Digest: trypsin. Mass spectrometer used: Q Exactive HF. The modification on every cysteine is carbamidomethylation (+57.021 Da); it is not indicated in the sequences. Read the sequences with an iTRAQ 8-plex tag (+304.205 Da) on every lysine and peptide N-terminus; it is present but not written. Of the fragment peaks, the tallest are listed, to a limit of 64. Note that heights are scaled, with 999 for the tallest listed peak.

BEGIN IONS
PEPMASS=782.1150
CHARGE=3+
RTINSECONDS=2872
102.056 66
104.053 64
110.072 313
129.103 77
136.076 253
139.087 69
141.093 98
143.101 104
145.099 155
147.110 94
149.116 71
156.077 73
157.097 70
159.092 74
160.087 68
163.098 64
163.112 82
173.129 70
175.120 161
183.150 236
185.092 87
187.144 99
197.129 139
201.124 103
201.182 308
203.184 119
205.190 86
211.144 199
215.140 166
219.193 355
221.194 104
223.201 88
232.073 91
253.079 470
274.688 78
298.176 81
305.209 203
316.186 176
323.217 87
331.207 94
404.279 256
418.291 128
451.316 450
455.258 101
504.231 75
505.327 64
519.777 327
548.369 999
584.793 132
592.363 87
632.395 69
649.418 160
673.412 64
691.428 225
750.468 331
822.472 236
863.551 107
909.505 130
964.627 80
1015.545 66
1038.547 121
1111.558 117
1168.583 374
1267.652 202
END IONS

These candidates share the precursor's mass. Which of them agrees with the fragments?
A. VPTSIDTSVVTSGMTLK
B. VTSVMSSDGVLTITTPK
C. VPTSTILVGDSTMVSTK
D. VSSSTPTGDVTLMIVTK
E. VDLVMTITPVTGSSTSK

(B)

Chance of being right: 99%
Assignments:
451.32: y(1)
548.37: y(2)
274.69: y(2)^2
649.42: y(3)
750.47: y(4)
863.55: y(5)
404.28: b(1)
505.33: b(2)
592.36: b(3)
691.43: b(4)
822.47: b(5)
909.51: b(6)
1111.56: b(8)
1168.58: b(9)
1267.65: b(10)
632.40: y(3)-NH3
673.41: b(4)-H2O
298.18: int(TIT-H2O)
316.19: int(TIT)
104.05: M immonium